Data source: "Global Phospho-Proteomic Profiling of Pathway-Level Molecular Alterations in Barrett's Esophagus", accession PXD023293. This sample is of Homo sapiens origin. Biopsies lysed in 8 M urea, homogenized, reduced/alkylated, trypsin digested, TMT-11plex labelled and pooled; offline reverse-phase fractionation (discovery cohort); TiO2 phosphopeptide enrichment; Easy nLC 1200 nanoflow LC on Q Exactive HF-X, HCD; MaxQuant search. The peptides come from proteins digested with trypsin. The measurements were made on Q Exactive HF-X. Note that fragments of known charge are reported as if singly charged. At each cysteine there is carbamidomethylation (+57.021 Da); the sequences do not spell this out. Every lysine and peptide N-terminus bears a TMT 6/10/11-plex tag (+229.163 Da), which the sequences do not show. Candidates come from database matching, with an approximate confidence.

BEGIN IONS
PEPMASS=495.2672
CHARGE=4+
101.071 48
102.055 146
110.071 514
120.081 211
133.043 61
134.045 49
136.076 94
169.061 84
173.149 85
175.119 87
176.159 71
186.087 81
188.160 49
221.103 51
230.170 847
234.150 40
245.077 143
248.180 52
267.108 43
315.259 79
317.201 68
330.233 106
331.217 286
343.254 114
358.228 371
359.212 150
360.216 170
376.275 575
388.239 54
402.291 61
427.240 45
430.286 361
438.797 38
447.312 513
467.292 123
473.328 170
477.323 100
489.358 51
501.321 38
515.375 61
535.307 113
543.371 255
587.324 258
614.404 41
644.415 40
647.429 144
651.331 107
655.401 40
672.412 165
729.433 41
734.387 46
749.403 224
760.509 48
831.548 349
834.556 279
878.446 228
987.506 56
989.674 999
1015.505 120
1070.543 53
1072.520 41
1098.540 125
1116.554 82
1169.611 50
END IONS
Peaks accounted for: 376.275 (y1); 447.312 (y2); 388.239 (b2); 535.307 (b3); 749.403 (b5); 878.446 (b6); 1015.505 (b7); 1116.554 (b8); 430.286 (y2-NH3); 1098.540 (b8-H2O); 987.506 (a7); 102.055 (immonium E); 110.071 (immonium H); 120.081 (immonium F); 133.043 (immonium C(cam)); 230.170 (tag ion)
Proposed peptide: ASFVDEHTVCGVAK
Est. probability: 99%
Modified residues: only the fixed ones
Bond coverage: 8 of 13
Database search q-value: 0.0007
Observed mass: 1977.040 Da
Order taken from the database: A1-S2, V4-D5, V9-V12